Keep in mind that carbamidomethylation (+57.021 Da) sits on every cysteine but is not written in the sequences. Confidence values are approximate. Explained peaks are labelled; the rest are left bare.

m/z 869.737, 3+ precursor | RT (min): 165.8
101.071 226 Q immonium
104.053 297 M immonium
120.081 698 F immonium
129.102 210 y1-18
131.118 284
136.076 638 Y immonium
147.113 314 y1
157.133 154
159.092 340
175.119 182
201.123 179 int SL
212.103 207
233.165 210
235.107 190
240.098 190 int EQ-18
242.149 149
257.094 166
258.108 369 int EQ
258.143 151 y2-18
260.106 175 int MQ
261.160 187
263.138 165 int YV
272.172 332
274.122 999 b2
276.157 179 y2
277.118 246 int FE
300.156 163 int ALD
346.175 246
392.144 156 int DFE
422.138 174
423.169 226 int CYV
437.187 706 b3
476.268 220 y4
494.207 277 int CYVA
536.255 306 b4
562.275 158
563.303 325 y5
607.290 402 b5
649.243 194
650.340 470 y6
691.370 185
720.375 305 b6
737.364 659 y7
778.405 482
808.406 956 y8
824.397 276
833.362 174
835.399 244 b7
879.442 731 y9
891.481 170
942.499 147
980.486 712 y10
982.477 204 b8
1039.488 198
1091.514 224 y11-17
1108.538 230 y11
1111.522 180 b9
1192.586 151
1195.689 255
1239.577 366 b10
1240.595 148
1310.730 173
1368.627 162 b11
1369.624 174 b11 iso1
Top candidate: LCYVALDFEQEMQTAASSSSLEK (0.99)
Molecular formula: C111H175N27O41S2
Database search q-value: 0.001
Neutral mass: 2606.189 Da

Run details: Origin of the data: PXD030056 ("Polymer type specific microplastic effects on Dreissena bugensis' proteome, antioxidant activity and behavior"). Taxonomy: Dreissena rostriformis bugensis. Peptides were produced with trypsin as the protease. Instrument used: Q Exactive HF-X.